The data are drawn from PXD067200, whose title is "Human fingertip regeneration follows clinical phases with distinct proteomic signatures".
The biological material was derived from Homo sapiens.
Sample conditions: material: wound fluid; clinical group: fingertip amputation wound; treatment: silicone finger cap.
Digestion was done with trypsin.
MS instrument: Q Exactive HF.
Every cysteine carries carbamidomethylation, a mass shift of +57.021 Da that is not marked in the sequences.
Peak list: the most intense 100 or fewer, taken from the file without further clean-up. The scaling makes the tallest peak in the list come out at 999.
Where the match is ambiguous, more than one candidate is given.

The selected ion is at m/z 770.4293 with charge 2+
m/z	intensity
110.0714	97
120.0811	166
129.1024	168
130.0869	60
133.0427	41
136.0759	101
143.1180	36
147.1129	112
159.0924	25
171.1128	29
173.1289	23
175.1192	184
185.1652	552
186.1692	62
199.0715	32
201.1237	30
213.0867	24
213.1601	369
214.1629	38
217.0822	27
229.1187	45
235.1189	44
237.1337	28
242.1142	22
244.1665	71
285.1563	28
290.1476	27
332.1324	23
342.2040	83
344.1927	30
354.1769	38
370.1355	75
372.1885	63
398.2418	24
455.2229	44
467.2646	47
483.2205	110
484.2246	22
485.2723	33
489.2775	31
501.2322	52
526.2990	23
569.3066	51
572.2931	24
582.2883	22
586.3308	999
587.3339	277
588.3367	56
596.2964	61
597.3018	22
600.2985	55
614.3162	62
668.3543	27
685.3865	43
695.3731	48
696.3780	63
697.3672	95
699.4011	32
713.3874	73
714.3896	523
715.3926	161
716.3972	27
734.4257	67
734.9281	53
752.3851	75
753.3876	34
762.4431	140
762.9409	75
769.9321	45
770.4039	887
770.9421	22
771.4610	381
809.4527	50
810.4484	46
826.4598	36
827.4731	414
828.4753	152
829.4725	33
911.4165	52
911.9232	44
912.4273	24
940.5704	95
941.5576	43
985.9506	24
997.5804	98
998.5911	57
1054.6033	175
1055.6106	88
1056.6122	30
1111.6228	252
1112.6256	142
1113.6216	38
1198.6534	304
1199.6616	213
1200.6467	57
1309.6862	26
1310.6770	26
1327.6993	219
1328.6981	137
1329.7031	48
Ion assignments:
586.3308 → y(6)
185.1652 → a(2)
213.1601 → b(2)
1198.6534 → y(13)
587.3339 → y(6) isotope
1111.6228 → y(12)
1327.6993 → y(14)
1199.6616 → y(13) isotope
175.1192 → y(1)
1054.6033 → y(11)
1112.6256 → y(12) isotope
1328.6981 → y(14) isotope
997.5804 → y(10)
940.5704 → y(9)
1055.6106 → y(11) isotope
342.2040 → b(3)
186.1692 → a(2) isotope
998.5911 → y(10) isotope
588.3367 → y(6) 2nd isotope
600.2985 → b(7)
569.3066 → y(6)-NH3
1329.7031 → y(14) 2nd isotope
229.1187 → internal VE
214.1629 → b(2) isotope
1113.6216 → y(12) 2nd isotope
199.0715 → internal ES-H2O
489.2775 → y(5)
201.1237 → internal SL
1056.6122 → y(11) 2nd isotope
217.0822 → internal ES
1310.6770 → y(14)-NH3
1309.6862 → y(14)-H2O
173.1289 → internal SL-CO
526.2990 → b(11)(2+)
582.2883 → b(7)-H2O
Ranking: {"LVESGGGVVRPGGSLR": "very likely"}
Theoretical neutral mass: 1538.8529 Da
Intensity explained: 46%
Bonds covered: 9 of 15
Taxon: Homo sapiens
Termini: one end was not made by the enzyme
Order not shown by the fragments: L1-V2, V8-R10, G12-L15